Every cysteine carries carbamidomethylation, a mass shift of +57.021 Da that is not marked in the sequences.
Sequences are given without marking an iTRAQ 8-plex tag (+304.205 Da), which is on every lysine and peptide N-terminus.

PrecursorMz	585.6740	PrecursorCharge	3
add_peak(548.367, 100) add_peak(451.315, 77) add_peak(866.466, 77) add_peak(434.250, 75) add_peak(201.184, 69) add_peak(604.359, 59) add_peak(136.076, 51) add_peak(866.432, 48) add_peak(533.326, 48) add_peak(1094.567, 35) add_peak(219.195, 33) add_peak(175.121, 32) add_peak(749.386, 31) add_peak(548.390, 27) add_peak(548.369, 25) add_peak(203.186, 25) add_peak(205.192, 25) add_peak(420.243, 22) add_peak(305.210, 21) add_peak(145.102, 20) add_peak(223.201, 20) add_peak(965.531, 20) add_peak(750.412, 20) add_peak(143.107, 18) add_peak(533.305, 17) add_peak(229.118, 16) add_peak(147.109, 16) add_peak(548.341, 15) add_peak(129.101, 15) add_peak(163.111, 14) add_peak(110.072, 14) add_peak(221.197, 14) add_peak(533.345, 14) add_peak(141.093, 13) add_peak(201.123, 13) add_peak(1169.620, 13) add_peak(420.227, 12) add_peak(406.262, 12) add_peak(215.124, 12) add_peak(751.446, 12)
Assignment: EVAFDVEIPK
Reliability: 0.99
Modifications: only the fixed ones
Precursor mass error: -4.2 ppm
Intensity explained: 37%
Cleavages seen: 8 of 9
From protein: Inter-alpha-trypsin inhibitor heavy chain H1 (ITIH1, A0ABI8AD18)
Organism: Felis catus
Precursor neutral mass: 1754.000 Da
Residues the ladder does not order: F4-D5
Labelled peaks: 305.210 cleaved tag, 406.262 a1, 434.250 b1, 451.315 y1, 533.326 b2, 548.369 y2, 604.359 b3, 866.466 b5, 965.531 b6, 1094.567 b7

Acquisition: Material from Felis catus was analysed. Conditions of this sample: time: 7 days post-infection. Digestion protease: trypsin. Spectrometer: TripleTOF 5600.